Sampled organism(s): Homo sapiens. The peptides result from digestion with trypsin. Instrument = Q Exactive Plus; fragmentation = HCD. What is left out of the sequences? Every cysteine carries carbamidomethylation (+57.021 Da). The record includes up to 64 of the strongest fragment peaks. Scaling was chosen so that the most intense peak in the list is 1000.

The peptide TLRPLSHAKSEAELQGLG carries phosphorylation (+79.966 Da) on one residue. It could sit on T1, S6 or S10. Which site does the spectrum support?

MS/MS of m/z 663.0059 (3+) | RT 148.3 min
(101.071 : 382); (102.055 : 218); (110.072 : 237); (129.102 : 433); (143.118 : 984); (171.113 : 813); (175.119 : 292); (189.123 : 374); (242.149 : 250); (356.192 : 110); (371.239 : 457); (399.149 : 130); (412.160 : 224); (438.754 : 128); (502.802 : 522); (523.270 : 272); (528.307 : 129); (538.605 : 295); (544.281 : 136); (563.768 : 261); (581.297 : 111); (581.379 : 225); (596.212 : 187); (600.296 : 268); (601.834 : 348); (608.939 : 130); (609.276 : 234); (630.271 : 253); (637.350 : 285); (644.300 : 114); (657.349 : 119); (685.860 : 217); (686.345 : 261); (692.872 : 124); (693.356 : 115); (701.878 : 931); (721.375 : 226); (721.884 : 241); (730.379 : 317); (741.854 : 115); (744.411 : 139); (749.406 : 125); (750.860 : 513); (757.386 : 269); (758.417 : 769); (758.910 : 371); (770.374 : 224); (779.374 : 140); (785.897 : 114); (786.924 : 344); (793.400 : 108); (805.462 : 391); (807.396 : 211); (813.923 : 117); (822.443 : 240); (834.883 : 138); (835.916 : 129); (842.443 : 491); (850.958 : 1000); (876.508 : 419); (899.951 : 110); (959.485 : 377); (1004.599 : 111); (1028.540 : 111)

It is S10, and not S6, that fits b9++ at 502.802, b7 at 805.462 and b8 at 876.508. On the basis of b3 at 371.239, b9++ at 502.802 and b8 at 876.508, the site that fits is S10, not T1. Modified at S10: TLRPLSHAKS[+79.9663]EAELQGLG.

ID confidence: confident
Fragment annotation: imm(Q) = 101.07, imm(E) = 102.06, imm(H) = 110.07, y2-H2O = 171.11, y2 = 189.12, internal LQ = 242.15, y4-H2O = 356.19, b3 = 371.24, b8++ = 438.75, b9++ = 502.80, b5 = 581.38, b11-H3PO4++ = 601.83, b12-H3PO4++ = 637.35, b12++ = 686.35, b13-H3PO4++ = 701.88, b13-H2O++ = 741.85, b13++ = 750.86, b14-H3PO4++ = 758.42, b7 = 805.46, b14++ = 807.40, b15-H3PO4++ = 822.44, b16-H3PO4++ = 850.96, b8 = 876.51, b16++ = 899.95, b9 = 1004.60